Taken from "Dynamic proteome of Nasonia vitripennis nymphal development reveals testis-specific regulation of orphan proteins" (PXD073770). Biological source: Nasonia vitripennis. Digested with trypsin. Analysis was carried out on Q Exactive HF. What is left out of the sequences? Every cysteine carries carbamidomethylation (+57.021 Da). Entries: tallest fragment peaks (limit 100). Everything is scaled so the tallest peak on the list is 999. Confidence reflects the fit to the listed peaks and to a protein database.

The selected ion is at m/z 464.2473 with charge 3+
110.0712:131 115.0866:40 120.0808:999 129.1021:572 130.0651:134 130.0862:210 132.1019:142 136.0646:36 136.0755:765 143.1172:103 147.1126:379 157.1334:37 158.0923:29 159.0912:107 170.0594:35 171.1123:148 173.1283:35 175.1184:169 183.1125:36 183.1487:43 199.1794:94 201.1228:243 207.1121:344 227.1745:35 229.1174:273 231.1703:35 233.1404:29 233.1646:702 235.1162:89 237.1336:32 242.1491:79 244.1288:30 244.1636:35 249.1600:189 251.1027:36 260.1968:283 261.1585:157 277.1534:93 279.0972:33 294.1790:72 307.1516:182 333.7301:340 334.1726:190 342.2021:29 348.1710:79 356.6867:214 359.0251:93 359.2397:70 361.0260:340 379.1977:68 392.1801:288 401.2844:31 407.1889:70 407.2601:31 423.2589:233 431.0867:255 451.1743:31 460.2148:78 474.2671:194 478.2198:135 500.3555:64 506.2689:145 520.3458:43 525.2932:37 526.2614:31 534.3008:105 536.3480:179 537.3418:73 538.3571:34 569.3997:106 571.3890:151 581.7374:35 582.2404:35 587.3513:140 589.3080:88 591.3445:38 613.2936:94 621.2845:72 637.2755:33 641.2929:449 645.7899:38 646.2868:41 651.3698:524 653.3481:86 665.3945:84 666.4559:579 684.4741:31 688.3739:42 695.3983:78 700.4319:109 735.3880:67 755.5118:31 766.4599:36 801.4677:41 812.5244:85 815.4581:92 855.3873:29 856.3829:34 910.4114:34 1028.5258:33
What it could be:
  SFKDYVDLYIK | 0.99
Mods: none; Chemical formula: C67H99N13O19; Monoisotopic mass: 1389.7180 Da; Explained intensity: 39%; Cleavages seen: 7 of 10; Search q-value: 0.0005; Observed mass: 1389.720 Da
Marked peaks: {"120.0808": "imm. F", "129.1021": "y1-H2O", "130.0862": "y1-NH3", "136.0755": "imm. Y", "147.1126": "y1", "207.1121": "a2", "260.1968": "y2", "392.1801": "int DLY", "407.1889": "int KDY", "423.2589": "y3", "460.2148": "b4-H2O", "536.3480": "y4", "613.2936": "a5", "641.2929": "b5", "651.3698": "y5", "855.3873": "b7", "1028.5258": "y8"}
Likely co-fragmented peptide: LDLIDIAR (2+, m/z 464.78): y1 175.1184, b2 229.1174, b3 342.2021, y3 359.2397, y4 474.2671, y5 587.3513, y6 700.4319, y7 815.4581